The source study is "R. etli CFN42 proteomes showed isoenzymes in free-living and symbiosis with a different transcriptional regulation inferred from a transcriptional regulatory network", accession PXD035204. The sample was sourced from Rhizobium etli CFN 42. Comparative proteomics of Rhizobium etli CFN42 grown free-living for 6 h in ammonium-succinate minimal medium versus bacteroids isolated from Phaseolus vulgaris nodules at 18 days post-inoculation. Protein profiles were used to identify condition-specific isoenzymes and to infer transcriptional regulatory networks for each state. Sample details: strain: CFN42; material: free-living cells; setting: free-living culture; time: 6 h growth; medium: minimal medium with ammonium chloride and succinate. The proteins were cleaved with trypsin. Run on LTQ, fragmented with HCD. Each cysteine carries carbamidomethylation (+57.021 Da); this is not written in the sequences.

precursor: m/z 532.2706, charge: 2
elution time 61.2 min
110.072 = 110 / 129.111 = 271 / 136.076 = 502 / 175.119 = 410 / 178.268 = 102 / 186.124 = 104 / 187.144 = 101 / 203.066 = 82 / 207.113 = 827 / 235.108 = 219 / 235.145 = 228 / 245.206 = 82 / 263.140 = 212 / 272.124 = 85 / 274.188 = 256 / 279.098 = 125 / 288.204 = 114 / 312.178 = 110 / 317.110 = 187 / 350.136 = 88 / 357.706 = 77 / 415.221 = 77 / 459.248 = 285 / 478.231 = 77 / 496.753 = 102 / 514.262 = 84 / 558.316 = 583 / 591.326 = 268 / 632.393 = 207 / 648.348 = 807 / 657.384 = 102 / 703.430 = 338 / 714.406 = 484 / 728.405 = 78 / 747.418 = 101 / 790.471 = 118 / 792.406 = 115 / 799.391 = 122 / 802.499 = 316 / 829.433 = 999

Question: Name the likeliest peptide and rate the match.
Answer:
  AYDGVVFHR [0.99]

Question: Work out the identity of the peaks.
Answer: y1 +R (175.119), y2 +H (312.178), y3 +F (459.248), y4 +V (558.316), y5 +V (657.384), y6 +G (714.406), y6(2+) (357.706), y7 +D (829.433), y7(2+) (415.221), y8(2+) +Y (496.753), b2 +AY (235.108), b3 +D (350.136), a2 (207.113), internal DGV (272.124), internal YD (279.098), Imm-H (110.072), Imm-Y (136.076)
Looks chimeric with: SDNVGPATFR, charge 2, m/z 532.26; its peaks: b2 (203.066), b3 (317.110), y5 (591.326), y6 (648.348), y7 (747.418)